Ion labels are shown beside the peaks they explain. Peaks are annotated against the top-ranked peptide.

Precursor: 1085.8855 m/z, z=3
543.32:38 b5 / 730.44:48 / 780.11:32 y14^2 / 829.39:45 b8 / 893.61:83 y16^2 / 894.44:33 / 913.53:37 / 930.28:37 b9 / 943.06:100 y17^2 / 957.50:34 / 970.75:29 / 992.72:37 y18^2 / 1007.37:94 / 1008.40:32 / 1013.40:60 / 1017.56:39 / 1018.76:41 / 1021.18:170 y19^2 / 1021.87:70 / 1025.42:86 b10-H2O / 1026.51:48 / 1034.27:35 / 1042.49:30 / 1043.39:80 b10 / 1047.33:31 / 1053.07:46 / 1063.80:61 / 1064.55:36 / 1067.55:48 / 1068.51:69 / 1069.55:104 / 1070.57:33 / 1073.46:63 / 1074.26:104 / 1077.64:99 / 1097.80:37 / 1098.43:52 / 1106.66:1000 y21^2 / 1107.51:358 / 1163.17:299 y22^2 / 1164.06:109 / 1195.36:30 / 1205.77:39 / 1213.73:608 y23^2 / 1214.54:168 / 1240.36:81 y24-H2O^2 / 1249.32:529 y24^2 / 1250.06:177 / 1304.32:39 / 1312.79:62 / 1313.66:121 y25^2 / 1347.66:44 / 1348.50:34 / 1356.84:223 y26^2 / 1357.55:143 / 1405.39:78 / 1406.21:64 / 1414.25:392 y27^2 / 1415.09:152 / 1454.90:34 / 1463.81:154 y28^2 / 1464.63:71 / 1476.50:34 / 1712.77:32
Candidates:
1. ISQVDSQATLGNGVVVQVTGELSNNGQPMRR isolated at M+1 - strong, 90%
Modifications: none
From protein: Ras GTPase-activating protein-binding protein 2 (BEMITA_LOCUS6623, A0A9P0AAT7)
Order taken from the database: I1-Q3, G11-N12, V16-Q17, V18-R31

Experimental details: The sample originates from Bemisia tabaci. Digestion enzyme: trypsin. Acquired on LTQ Orbitrap Velos. Low-resolution MS/MS; allow 0.5 m/z on fragment masses.